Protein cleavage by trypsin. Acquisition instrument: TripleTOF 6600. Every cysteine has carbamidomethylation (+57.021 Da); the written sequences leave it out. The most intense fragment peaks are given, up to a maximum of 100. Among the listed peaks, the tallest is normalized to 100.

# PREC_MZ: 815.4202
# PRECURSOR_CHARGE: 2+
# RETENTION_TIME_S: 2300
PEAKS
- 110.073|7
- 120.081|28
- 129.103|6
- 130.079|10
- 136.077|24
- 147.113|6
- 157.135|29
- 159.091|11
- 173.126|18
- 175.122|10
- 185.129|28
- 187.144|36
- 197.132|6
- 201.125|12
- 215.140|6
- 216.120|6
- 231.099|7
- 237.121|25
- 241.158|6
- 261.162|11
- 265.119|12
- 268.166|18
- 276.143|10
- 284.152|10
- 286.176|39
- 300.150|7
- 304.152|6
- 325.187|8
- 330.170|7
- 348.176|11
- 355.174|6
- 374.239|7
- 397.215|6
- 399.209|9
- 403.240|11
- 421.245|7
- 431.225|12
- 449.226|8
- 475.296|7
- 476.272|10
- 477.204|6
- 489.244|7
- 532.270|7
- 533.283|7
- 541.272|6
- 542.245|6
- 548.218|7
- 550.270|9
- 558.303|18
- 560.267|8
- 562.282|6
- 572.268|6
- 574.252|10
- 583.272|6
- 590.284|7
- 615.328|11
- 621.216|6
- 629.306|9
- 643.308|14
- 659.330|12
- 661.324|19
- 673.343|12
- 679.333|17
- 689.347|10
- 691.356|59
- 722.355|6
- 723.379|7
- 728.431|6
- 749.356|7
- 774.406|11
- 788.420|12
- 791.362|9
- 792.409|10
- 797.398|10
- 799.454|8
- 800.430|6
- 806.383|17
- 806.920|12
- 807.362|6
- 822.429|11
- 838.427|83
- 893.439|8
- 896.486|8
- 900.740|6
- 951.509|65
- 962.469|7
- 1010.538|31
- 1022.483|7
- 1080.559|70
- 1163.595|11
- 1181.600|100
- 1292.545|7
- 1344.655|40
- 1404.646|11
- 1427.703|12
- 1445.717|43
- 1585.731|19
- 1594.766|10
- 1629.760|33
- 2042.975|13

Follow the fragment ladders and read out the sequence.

Given a precursor m/z of 815.4202 and a charge of 2+, the neutral mass equals 1628.826 Da.

From a start of water plus a proton (19.018), the y ions read from the C-terminal end:
y1 147.113: +128.095 = K
y2 261.162: +114.049 = N
y3 374.239: +113.077 = L/I
y4 475.296: +101.057 = T
y6 691.356: +216.060 = a gap consistent with D + T, or E + S
y7 838.427: +147.071 = F
y8 951.509: +113.082 = L/I
y9 1080.559: +129.050 = E
y10 1181.600: +101.041 = T
y11 1344.655: +163.055 = Y
y12 1445.717: +101.062 = T
Delta mass, final y ion to intact peptide (MH+): 184.12 = a gap consistent with A + L/I

For the b series, read from the N-terminus and start from a proton (1.007):
b2 185.129: +184.122 = a gap consistent with A + L/I
b3 286.176: +101.047 = T
b4 449.226: +163.050 = Y
b5 550.270: +101.044 = T
b7 792.409: +242.139 = a gap consistent with E + L/I, or K + N

Together the steps give {184.122}TYTELF{216.060}TLNK, with each open stretch written as its mass. Each L may be isoleucine.

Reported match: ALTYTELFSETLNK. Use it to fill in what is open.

184.122: AL, 184.121 by calculation
216.060: SE, 216.075 by calculation
Whole peptide: calculated 1628.830 Da, measured 1628.826.

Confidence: 99%
Fragment ions:
| m/z | ion |
|---|---|
| 120.08 | imm F |
| 129.10 | y1-H2O |
| 136.08 | imm Y |
| 147.11 | y1 |
| 157.14 | a2 |
| 185.13 | b2 |
| 187.14 | internal LT-CO |
| 197.13 | internal LT-H2O |
| 215.14 | internal LT |
| 231.10 | internal TE |
| 237.12 | internal TY-CO |
| 261.16 | y2 |
| 265.12 | internal TY |
| 268.17 | b3-H2O |
| 286.18 | b3 |
| 374.24 | y3 |
| 421.25 | a4 |
| 431.23 | b4-H2O |
| 449.23 | b4 |
| 475.30 | y4 |
| 476.27 | y8++ |
| 532.27 | b5-H2O |
| 550.27 | b5 |
| 661.32 | b6-H2O |
| 673.34 | y6-H2O |
| 679.33 | b6 |
| 691.36 | y6 |
| 723.38 | y12++ |
| 774.41 | b7-H2O |
| 792.41 | b7 |
| 806.92 | prec-NH3++ |
| 838.43 | y7 |
| 951.51 | y8 |
| 1080.56 | y9 |
| 1163.60 | y10-H2O |
| 1181.60 | y10 |
| 1344.66 | y11 |
| 1427.70 | y12-H2O |
| 1445.72 | y12 |